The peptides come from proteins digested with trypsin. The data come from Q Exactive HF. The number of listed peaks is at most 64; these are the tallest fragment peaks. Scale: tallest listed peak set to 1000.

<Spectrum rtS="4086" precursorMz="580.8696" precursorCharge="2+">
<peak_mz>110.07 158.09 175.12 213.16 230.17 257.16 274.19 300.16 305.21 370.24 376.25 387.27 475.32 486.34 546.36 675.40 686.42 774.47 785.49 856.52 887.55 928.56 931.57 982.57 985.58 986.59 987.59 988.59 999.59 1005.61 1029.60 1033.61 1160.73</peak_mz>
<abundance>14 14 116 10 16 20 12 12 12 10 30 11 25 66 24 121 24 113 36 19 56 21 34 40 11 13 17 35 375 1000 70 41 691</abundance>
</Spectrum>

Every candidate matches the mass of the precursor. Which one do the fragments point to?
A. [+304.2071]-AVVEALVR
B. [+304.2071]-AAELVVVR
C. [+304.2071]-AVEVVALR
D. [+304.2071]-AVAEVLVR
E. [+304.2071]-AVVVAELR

D fits best.

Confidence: confident
Fragment matches: y1-NH3 158.09, y1 175.12, y2-NH3 257.16, y2 274.19, int VAE 300.16, whole tag 305.21, y3-NH3 370.24, b1 376.25, y3 387.27, b2 475.32, y4 486.34, b3 546.36, b4 675.40, y6 686.42, b5 774.47, y7 785.49, b6 887.55, prec 1160.73